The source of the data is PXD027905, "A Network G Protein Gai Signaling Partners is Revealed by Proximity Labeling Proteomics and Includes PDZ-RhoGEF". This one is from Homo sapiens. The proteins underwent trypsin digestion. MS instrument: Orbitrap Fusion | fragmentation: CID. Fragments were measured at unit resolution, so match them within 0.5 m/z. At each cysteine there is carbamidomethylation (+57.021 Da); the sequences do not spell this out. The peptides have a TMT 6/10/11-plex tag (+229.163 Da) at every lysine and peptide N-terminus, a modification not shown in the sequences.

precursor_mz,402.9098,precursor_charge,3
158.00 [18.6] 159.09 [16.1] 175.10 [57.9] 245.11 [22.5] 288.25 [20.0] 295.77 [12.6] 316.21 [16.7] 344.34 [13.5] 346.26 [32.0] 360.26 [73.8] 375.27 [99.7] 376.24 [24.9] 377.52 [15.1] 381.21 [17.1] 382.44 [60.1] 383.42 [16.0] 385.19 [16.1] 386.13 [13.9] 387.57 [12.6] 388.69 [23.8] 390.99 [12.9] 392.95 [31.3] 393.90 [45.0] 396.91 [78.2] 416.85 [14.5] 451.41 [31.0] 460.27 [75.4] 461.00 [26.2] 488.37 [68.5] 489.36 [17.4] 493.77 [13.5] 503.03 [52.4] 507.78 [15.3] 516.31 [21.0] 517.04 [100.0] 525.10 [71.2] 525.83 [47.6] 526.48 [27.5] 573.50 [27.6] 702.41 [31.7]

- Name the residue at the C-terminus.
  Arginine, R.

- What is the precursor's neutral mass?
  From (m/z − 1.00728) × 3 we get 1205.708 Da.

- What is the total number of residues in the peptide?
  Peptide length = 8 residues.

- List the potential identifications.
  RFGEISLR
Estimated confidence: 99%

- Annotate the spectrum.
  y1 175.10 | y4²⁺ 245.11 | y2 288.25 | b3²⁺ 295.77 | b4²⁺ 360.26 | y3 375.27 | y3 isotope 376.24 | parent-H2O³⁺ 396.91 | b5²⁺ 416.85 | b6²⁺ 460.27 | y4 488.37 | y4 isotope 489.36 | b2-NH3 516.31 | b7²⁺ 517.04

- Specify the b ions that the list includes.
  b3, b4, b5, b6 and b7.

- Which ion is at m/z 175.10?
  The signal at m/z 175.10 is annotated y1: the last residue (R), charge 1+.

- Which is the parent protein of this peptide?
  Putative RNA-binding protein 15B (RBM15B, Q8NDT2), residues 165 to 172.

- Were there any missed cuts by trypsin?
  It contains 1, located after R1.